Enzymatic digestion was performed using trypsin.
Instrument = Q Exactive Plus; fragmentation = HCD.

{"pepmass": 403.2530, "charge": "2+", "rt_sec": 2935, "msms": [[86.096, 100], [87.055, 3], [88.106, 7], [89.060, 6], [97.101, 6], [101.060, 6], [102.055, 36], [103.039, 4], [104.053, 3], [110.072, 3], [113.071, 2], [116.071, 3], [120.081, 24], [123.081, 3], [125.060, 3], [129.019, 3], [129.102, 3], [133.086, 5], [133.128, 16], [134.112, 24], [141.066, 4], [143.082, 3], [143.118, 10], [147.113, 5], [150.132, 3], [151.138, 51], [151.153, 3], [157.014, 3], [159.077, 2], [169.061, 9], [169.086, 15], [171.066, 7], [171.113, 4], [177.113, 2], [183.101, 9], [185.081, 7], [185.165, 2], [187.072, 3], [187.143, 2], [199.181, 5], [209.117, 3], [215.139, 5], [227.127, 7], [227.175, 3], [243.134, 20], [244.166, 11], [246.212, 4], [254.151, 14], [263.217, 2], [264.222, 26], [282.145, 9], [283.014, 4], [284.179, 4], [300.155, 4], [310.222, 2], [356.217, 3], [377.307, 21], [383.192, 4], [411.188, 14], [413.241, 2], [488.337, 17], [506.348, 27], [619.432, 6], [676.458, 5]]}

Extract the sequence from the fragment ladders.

Precursor record: m/z 403.2530 | charge 2+ | neutral mass 804.491 Da.

y series read C-terminus first; origin at water plus a proton (19.018):
y1 151.138: +132.120 = K(+4.03)
y2 264.222: +113.084 = L/I
y3 377.307: +113.085 = L/I
y4 506.348: +129.041 = E
y5 619.432: +113.084 = L/I
y6 676.458: +57.026 = G
Whole peptide (MH+) minus the last y ion: 129.04 = E

b series (read from the N-terminus; start 1.007, a proton):
b 187.072: +186.065 = possibly W, or A + D, or E + G
b 300.155: +113.083 = L/I

Record: peptide EGLELLK[+4.0251], matched; mass 804.489 Da, calculated. Caveat: nothing in these steps tells L from I.

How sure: 95%
Assignments: 86.096 -> immonium L/I, 102.055 -> a1, 133.128 -> y1-18, 134.112 -> y1-17, 143.118 -> int. GL-28, 151.138 -> y1, 159.077 -> a2, 169.061 -> b2-18, 171.113 -> int. GL, 187.072 -> b2, 199.181 -> int. LL-28, 215.139 -> int. LE-28, 227.175 -> int. LL, 243.134 -> int. LE, 246.212 -> y2-18, 264.222 -> y2, 282.145 -> b3-18, 300.155 -> b3, 310.222 -> y5^2, 356.217 -> int. LEL, 377.307 -> y3, 411.188 -> b4-18, 413.241 -> int. GLEL, 488.337 -> y4-18, 506.348 -> y4, 619.432 -> y5, 676.458 -> y6